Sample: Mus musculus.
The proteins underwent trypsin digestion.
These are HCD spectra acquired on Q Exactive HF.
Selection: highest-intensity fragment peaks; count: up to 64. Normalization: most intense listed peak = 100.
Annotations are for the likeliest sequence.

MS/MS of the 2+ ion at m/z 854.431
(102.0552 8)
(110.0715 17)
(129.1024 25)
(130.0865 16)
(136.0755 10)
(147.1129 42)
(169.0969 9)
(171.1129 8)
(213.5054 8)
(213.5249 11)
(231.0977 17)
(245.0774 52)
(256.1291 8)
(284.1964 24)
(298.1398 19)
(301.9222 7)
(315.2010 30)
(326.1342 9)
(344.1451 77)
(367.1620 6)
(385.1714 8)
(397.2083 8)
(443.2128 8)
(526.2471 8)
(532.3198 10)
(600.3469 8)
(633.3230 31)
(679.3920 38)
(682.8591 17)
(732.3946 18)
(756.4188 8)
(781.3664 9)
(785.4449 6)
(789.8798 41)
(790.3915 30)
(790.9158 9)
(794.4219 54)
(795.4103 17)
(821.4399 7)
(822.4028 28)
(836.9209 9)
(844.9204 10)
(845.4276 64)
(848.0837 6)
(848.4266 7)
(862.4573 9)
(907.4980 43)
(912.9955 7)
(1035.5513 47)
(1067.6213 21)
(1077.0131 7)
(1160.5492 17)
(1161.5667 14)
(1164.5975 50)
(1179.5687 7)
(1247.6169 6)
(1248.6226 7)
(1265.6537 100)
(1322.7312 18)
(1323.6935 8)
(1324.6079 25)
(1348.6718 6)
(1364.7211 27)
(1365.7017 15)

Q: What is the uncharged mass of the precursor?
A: 1706.847 Da, from (m/z − 1.00728) × 2.

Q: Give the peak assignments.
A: {"y1 +K": 147.11, "y5": 532.32, "y6 +F": 679.39, "y7 +D": 794.42, "y8 +I": 907.50, "y9 +Q": 1035.55, "y10 +E": 1164.60, "y11 +T": 1265.65, "y11^2": 633.32, "y12 +V": 1364.72, "y12^2": 682.86, "y13^2 +V": 732.39, "b2 +ED": 245.08, "b3 +V": 344.15, "b4 +V": 443.21, "b14^2": 781.37, "y1-18": 129.10, "y1-17": 130.09, "y11-18": 1247.62, "y11-17": 1248.62, "b3-18": 326.13, "b5-18": 526.25, "a1": 102.06, "parent-18^2": 845.43, "int. TE": 231.10}

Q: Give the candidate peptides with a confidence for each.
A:
1. EDVVTEQIDFSAARK [0.99]

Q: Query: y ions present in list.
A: y1, y5, y6, y7, y8, y9, y10, y11, y12 and y13.

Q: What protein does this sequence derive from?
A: PALM2-AKAP2 fusion protein (Pakap, O54931), residues 531 to 545.